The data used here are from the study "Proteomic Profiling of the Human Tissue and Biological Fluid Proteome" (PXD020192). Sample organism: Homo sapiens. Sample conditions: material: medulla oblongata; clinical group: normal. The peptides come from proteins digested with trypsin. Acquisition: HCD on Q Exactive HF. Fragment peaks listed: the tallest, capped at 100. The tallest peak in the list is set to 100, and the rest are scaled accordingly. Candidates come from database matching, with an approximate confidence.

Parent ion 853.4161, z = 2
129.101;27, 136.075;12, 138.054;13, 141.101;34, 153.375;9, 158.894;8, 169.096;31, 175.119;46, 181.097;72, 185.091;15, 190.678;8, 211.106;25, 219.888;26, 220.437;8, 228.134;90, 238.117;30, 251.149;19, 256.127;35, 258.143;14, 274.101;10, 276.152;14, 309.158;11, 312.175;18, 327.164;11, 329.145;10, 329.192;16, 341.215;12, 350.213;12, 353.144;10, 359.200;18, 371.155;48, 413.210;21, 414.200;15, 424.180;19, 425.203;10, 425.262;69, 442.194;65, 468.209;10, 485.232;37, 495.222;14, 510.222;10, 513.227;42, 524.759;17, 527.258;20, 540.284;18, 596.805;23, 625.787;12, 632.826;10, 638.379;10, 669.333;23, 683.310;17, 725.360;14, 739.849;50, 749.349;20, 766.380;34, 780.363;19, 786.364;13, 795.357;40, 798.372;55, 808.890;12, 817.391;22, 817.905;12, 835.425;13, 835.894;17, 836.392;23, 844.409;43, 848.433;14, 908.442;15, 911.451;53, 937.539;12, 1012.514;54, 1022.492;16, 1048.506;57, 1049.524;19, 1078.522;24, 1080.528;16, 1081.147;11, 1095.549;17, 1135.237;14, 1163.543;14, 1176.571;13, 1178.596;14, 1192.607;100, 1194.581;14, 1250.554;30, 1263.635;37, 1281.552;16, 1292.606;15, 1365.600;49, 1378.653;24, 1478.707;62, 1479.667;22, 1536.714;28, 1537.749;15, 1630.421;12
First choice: VQLDSDHLEEDIHR, 99%
Mods: none
Monoisotopic mass: 1704.8067 Da
Precursor mass error: +6.4 ppm
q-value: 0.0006
From protein: Neurofilament medium polypeptide (NEFM, P07197)
Organism: Homo sapiens
Measured neutral mass: 1704.818 Da
Peptide ends: one end was not made by the enzyme
Order not fixed by the main ion series: V1-Q2
Peak identities: 228.134 b(2) | 425.262 y(3) | 1478.707 y(12) | 1048.506 y(8) | 798.372 y(6) | 911.451 y(7) | 739.849 y(12)++ | 1365.600 y(11) | 175.119 y(1) | 844.409 precursor-H2O++ | 795.357 b(7) | 1250.554 y(10) | 211.106 b(2)-NH3 | 669.333 y(5) | 780.363 y(6)-H2O | 540.284 y(4) | 312.175 y(2) | 524.759 y(8)++ | 683.310 y(11)++ | 1281.552 b(11) | 908.442 b(8) | 1163.543 y(9) | 341.215 b(3) | 625.787 y(10)++